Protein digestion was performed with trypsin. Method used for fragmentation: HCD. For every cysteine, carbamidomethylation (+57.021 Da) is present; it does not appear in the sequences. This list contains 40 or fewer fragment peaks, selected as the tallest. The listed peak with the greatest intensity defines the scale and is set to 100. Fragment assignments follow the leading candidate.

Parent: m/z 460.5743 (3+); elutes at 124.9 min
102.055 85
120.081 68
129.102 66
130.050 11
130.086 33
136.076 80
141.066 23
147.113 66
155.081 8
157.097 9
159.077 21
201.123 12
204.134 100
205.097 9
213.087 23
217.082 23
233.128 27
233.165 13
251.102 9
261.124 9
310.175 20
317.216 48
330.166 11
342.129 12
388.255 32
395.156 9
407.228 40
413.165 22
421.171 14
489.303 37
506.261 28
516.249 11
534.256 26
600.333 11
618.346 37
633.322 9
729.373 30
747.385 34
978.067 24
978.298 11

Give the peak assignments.
147.113: y(1) +K
204.134: y(2) +G
317.216: y(3) +I
388.255: y(4) +A
489.303: y(5) +T
618.346: y(6) +E
747.385: y(7) +E
217.082: b(2) +TD
330.166: b(3) +I
534.256: b(5) +FG
633.322: b(6) +V
129.102: y(1)-H2O
130.086: y(1)-NH3
600.333: y(6)-H2O
729.373: y(7)-H2O
516.249: b(5)-H2O
506.261: a(5)
157.097: int GV
205.097: int FG
102.055: immonium E
120.081: immonium F

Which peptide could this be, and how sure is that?
TDIFGVEETAIGK
Reliability: 0.99
Other candidates: none

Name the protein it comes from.
Splicing factor 3A subunit 1 (SF3A1, Q15459), residues 474 to 486.

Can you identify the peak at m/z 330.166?
The ion observed at m/z 330.166 is b(3). It represents the first 3 residues (TDI), charge 1+.

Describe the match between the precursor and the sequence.
Taking 460.5733 as the calculated m/z, the error equals +2.2 ppm.

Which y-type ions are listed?
y1, y2, y3, y4, y5, y6 and y7.